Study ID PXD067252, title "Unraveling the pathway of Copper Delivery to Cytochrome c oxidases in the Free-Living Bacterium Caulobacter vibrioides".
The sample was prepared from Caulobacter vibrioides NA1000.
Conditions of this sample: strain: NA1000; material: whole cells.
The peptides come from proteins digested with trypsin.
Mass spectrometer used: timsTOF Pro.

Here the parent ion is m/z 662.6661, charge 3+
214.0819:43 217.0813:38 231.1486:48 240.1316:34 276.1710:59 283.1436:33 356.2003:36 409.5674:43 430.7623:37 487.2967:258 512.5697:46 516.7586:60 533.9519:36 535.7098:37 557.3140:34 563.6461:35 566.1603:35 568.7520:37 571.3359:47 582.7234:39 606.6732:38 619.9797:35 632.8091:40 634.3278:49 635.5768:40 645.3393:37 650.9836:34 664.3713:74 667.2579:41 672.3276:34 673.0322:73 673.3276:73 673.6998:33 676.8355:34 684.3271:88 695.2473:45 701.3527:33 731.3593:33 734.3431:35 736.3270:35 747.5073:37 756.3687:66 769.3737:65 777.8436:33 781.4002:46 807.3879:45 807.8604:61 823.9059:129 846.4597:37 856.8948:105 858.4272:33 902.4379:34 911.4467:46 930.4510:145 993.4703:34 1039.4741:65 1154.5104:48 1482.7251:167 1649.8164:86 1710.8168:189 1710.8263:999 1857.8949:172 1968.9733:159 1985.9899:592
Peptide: KFPMLSKDEEFM[Oxidation]LAQR 0.99
Molecular formula: C88H140N22O26S2; Theoretical neutral mass: 1984.9751 Da; Precursor mass error: +0.7 ppm; Source protein: RNA polymerase sigma factor RpoH (rpoH, B8H3C3); Residues: 24-39; Organism: Caulobacter vibrioides; Neutral mass: 1984.976 Da; Stretches of unproven order: L5-K7, L13-R16
Ions assigned:
214.0819 43 unknown
217.0813 38 unknown
231.1486 48 unknown
240.1316 34 unknown
276.1710 59 b2
283.1436 33 unknown
356.2003 36 b3-NH3
409.5674 43 unknown
430.7623 37 unknown
487.2967 258 y4
512.5697 46 unknown
516.7586 60 unknown
533.9519 36 unknown
535.7098 37 unknown
557.3140 34 internal-PMLSK
563.6461 35 unknown
566.1603 35 unknown
568.7520 37 y9-H2O(2+)
571.3359 47 unknown
582.7234 39 unknown
606.6732 38 unknown
619.9797 35 unknown
632.8091 40 y10-H2O(2+)
634.3278 49 y5
635.5768 40 unknown
645.3393 37 unknown
650.9836 34 unknown
664.3713 74 unknown
667.2579 41 unknown
672.3276 34 unknown
673.0322 73 unknown
673.3276 73 unknown
673.6998 33 unknown
676.8355 34 b11(2+)
684.3271 88 unknown
695.2473 45 unknown
701.3527 33 unknown
731.3593 33 unknown
734.3431 35 unknown
736.3270 35 unknown
747.5073 37 unknown
756.3687 66 unknown
769.3737 65 unknown
777.8436 33 unknown
781.4002 46 y6
807.3879 45 y13(2+)
807.8604 61 unknown
823.9059 129 unknown
846.4597 37 unknown
856.8948 105 unknown
858.4272 33 unknown
902.4379 34 unknown
911.4467 46 unknown
930.4510 145 unknown
993.4703 34 unknown
1039.4741 65 y8
1154.5104 48 y9
1482.7251 167 y12
1649.8164 86 unknown
1710.8168 189 y14
1710.8263 999 unknown
1857.8949 172 y15
1968.9733 159 unknown
1985.9899 592 prec